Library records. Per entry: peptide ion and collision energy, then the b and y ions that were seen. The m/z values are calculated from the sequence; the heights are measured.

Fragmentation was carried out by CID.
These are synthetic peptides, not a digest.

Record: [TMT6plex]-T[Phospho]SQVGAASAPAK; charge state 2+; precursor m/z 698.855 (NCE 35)
218.150 [3] <y2>
272.658 [5] <y6^2+>
315.203 [100] <y3>
336.687 [2] <y8^2+>
386.240 [22] <y4>
411.184 [28] <b1>
450.251 [1] <y10^2+>
473.272 [44] <y5>
493.767 [5] <y11^2+>
498.216 [10] <b2>
544.309 [18] <y6>
615.346 [9] <y7>
626.275 [28] <b3>
672.367 [52] <y8>
725.343 [32] <b4>
771.436 [21] <y9>
782.365 [14] <b5>
853.402 [23] <b6>
899.495 [8] <y10>
924.439 [38] <b7>
986.527 [66] <y11>
1011.471 [7] <b8>
1082.508 [29] <b9>
1179.561 [2] <b10>
1250.598 [9] <b11>

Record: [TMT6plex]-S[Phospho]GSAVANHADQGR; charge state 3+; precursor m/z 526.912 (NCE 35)
175.119 [18] <y1>
180.603 [2] <y3^2+>
232.140 [5] <y2>
273.635 [8] <y5^2+>
342.165 [58] <y6^2+>
360.199 [87] <y3>
397.169 [11] <b1>
399.186 [19] <y7^2+>
434.705 [20] <y8^2+>
454.190 [14] <b2>
475.226 [64] <y4>
484.239 [28] <y9^2+>
517.237 [100] <b8^2+>
519.757 [4] <y10^2+>
541.222 [5] <b3>
546.263 [84] <y5>
552.755 [20] <b9^2+>
563.273 [4] <y11^2+>
591.784 [18] <y12^2+>
610.269 [67] <b10^2+>
612.259 [23] <b4>
674.298 [10] <b11^2+>
683.322 [37] <y6>
702.809 [20] <b12^2+>
711.328 [54] <b5>
782.365 [23] <b6>
797.365 [16] <y7>
868.402 [9] <y8>
896.408 [31] <b7>

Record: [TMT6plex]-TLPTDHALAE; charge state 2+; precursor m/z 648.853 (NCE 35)
403.219 [2] <y4>
444.302 [3] <b2>
447.748 [34] <b6^2+>
483.266 [3] <b7^2+>
483.748 [100] <y9^2+>
540.278 [62] <y5>
541.355 [1] <b3>
575.327 [63] <b9^2+>
642.402 [1] <b4>
757.429 [11] <b5>
853.405 [2] <y8>
894.488 [7] <b6>
965.525 [3] <b7>
966.489 [2] <y9>

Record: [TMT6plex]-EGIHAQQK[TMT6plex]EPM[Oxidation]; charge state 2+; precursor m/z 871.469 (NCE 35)
263.106 [1] <y2>
359.213 [4] <b1>
416.234 [4] <b2>
529.318 [9] <b3>
607.313 [2] <y8^2+>
666.377 [11] <b4>
675.898 [13] <b8^2+>
692.366 [3] <y10^2+>
737.414 [9] <b5>
740.420 [100] <b9^2+>
749.406 [4] <y4>
788.946 [14] <b10^2+>
877.465 [1] <y5>
993.531 [5] <b7>
1005.524 [3] <y6>
1076.561 [5] <y7>
1213.620 [7] <y8>
1350.789 [1] <b8>
1383.725 [4] <y10>
1479.832 [4] <b9>

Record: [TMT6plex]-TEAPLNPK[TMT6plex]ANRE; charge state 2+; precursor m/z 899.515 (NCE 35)
304.162 [3] <y2>
331.218 [14] <b1>
418.204 [2] <y3>
460.260 [57] <b2>
472.280 [2] <y6^2+>
489.242 [5] <y4>
529.301 [3] <y7^2+>
531.298 [49] <b3>
585.843 [2] <y8^2+>
628.350 [5] <b4>
634.370 [20] <y9^2+>
655.398 [9] <b8^2+>
669.888 [50] <y10^2+>
690.916 [4] <b9^2+>
734.409 [14] <y11^2+>
741.434 [17] <b5>
747.938 [6] <b10^2+>
825.988 [76] <b11^2+>
846.500 [10] <y5>
855.477 [59] <b6>
943.552 [49] <y6>
952.530 [2] <b7>
1057.595 [13] <y7>
1170.679 [6] <y8>
1267.732 [100] <y9>
1309.788 [5] <b8>
1338.769 [55] <y10>
1380.825 [3] <b9>
1467.812 [22] <y11>
1494.868 [3] <b10>

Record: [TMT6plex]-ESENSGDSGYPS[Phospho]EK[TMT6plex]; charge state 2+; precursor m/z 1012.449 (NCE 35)
359.213 [3] <b1>
376.276 [12] <y1>
446.245 [2] <b2>
505.318 [10] <y2>
575.287 [8] <b3>
596.260 [46] <y8^2+>
668.287 [1] <y10^2+>
672.317 [13] <y3>
689.330 [6] <b4>
725.308 [1] <y11^2+>
769.369 [10] <y4>
776.362 [6] <b5>
833.384 [4] <b6>
932.433 [40] <y5>
948.411 [100] <b7>
989.454 [6] <y6>
1035.443 [6] <b8>
1076.486 [18] <y7>
1092.464 [6] <b9>
1191.513 [2] <y8>
1248.535 [1] <y9>
1255.528 [59] <b10>
1335.567 [2] <y10>
1352.580 [4] <b11>
1449.610 [2] <y11>
1648.621 [2] <b13>
1665.684 [1] <y13>